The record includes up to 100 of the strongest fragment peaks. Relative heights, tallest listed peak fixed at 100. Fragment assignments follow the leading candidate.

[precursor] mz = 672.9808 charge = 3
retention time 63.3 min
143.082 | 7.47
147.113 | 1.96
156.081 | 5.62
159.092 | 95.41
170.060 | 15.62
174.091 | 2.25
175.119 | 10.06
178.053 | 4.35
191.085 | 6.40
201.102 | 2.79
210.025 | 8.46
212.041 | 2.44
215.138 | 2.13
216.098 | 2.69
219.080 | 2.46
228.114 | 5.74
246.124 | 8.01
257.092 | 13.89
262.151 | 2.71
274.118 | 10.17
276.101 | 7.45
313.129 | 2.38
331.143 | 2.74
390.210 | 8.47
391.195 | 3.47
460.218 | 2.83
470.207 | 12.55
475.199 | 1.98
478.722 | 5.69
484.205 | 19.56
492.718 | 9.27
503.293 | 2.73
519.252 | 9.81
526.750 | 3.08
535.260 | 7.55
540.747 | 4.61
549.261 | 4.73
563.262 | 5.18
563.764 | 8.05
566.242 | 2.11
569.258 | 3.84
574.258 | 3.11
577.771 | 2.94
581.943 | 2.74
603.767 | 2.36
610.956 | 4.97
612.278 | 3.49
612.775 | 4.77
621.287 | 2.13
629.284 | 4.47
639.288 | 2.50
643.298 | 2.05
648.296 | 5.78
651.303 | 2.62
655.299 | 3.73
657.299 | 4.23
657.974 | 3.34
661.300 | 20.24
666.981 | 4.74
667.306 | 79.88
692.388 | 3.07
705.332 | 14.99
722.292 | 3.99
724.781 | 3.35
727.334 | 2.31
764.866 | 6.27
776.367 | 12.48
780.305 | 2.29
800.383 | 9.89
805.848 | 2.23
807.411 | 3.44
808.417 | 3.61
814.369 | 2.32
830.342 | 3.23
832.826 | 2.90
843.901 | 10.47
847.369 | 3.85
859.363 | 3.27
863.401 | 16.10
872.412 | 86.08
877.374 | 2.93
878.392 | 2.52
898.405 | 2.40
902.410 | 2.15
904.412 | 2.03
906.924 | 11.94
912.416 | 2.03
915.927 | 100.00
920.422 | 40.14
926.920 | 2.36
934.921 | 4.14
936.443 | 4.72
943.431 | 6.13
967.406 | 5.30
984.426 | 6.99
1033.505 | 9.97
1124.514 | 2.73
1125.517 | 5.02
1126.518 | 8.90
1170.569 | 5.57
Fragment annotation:
- 915.927: y17^2
- 159.092: W immonium
- 872.412: y16^2
- 667.306: precursor-17^3
- 920.422: y8
- 484.205: b9-17^2
- 863.401: y7
- 705.332: y5
- 776.367: y6
- 906.924: y17-18^2
- 843.901: y15^2
- 274.118: b2
- 175.119: y1
- 1033.505: y9
- 800.383: y14^2
- 519.252: y4
- 492.718: b9^2
- 390.210: y3
- 246.124: a2
- 984.426: b9
- 764.866: y13^2
- 648.296: b13-17^2
- 1170.569: y10
- 967.406: b9-17
- 610.956: y17^3
- 612.775: b12-17^2
- 666.981: precursor-18^3
- 549.261: b10^2
- 540.747: b10-17^2
- 847.369: b8
- 569.258: b11-17^2
- 612.278: b12-18^2
- 830.342: b8-17
- 577.771: b11^2
- 581.943: y16^3
- 331.143: b3
- 262.151: y2
- 216.098: int QS
- 878.392: b16^2
- 313.129: b3-18
- 814.369: b15^2
- 805.848: b15-17^2
- 902.410: y8-18
- 621.287: b12^2
- 643.298: y11^2
Candidate peptides:
#1 WSGSASRN(deam)HLGSAWEQSR [very strong]
Molecular formula: C85H125N29O29 | Error: +0.4 ppm | Matched intensity: 72% | Cleavages seen: 16 of 17 | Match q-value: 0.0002 | Species: Homo sapiens | Observed mass: 2015.921 Da | Residues whose order the peaks leave open: S6-R7

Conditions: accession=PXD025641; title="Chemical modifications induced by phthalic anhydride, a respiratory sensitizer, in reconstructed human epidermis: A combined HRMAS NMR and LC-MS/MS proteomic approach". Sampled organism(s): Homo sapiens. Proteins were cut into peptides with trypsin. The measurements were made on Q Exactive HF.